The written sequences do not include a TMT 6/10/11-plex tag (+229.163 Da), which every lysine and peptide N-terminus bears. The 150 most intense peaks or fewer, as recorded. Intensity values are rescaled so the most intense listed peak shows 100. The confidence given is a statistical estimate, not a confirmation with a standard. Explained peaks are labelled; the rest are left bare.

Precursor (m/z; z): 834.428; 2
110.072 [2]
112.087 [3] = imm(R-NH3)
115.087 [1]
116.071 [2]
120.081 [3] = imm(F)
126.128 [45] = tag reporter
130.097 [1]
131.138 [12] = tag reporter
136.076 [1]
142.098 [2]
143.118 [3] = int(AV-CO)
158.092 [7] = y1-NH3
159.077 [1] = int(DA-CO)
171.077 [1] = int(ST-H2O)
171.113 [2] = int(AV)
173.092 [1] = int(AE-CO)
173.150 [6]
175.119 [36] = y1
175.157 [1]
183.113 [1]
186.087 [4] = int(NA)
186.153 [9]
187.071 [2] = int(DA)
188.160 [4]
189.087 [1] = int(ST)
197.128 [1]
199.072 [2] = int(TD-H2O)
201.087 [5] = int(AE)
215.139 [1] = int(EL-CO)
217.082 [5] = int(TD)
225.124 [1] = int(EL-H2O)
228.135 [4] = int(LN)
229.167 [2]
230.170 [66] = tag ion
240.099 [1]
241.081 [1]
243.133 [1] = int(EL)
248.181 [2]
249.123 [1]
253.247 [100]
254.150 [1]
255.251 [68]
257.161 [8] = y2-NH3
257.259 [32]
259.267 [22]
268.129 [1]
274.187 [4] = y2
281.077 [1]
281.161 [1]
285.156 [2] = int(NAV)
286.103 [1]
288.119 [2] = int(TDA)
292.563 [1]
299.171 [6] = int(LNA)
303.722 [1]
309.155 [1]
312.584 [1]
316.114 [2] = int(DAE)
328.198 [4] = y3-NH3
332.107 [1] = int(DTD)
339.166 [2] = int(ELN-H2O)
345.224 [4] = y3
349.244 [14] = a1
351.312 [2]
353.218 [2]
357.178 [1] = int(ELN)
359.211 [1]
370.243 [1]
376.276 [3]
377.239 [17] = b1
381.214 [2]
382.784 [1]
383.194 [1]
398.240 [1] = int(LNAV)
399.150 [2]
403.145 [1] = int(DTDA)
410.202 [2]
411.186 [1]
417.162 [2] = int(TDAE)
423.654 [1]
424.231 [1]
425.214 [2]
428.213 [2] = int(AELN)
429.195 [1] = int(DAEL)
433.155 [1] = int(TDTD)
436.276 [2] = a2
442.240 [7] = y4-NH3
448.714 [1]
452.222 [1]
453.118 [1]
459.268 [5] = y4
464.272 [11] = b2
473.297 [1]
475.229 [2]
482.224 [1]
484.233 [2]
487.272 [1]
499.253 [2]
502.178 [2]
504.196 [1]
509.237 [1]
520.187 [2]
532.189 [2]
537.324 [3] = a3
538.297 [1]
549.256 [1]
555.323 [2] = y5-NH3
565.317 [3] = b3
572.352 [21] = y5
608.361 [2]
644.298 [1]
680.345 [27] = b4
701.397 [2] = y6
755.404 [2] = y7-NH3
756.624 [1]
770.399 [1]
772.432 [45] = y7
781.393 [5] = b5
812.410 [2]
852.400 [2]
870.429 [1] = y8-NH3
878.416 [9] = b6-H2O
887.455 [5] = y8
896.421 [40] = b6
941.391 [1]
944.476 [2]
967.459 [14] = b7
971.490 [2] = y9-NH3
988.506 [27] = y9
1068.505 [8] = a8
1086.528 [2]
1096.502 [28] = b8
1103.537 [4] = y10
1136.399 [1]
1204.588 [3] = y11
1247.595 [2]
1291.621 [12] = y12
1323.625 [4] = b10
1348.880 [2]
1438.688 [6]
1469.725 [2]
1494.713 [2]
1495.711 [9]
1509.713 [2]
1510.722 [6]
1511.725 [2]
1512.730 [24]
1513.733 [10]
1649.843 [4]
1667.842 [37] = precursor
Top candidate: FSTDTDAELNAVR (99%)
Calculated monoisotopic mass: 1666.8365 Da | Intensity explained: 61% | Organism: Pisum sativum | Observed mass: 1666.841 Da | Stretches of unproven order: none

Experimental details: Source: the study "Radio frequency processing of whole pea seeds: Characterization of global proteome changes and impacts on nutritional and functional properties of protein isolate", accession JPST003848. Organism of origin: Lathyrus oleraceus subsp. oleraceus. Experimental condition: material: seed protein isolate. Proteins were cut into peptides with trypsin. The mass spectrometer used for acquisition was Q Exactive.